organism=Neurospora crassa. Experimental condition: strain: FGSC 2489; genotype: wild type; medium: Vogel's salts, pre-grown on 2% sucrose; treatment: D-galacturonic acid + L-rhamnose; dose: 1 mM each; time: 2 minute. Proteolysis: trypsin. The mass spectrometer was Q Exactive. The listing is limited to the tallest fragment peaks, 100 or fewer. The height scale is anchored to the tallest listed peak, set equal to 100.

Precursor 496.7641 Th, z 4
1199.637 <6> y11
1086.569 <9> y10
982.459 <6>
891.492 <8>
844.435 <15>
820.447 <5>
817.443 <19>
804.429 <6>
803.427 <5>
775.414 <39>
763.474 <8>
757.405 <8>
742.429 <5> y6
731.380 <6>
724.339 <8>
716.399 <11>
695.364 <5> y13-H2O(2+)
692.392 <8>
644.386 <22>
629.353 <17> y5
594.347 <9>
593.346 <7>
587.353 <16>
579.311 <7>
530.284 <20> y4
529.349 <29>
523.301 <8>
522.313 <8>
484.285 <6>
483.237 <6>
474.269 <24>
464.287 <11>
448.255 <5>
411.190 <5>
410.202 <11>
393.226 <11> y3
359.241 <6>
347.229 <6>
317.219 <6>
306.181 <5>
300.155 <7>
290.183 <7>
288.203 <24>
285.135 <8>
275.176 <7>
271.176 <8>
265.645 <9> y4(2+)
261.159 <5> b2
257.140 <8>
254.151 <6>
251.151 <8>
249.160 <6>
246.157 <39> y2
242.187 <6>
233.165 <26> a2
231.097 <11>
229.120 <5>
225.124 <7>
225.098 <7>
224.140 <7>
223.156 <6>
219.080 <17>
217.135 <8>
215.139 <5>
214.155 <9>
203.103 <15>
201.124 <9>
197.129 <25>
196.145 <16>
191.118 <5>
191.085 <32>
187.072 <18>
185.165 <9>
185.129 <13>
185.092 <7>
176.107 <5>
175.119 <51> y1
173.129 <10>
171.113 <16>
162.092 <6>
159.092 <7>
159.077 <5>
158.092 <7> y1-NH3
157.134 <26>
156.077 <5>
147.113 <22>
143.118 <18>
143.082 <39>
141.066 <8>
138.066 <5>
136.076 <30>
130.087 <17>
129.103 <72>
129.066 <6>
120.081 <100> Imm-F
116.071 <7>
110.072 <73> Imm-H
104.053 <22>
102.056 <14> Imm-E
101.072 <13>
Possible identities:
- IFTNTAHLSGEAIVHFAR - secure, 99%
Modified residues: none | Calculated mass: 1983.0326 Da | Intensity explained: 28% | Bond coverage: 9 of 17 | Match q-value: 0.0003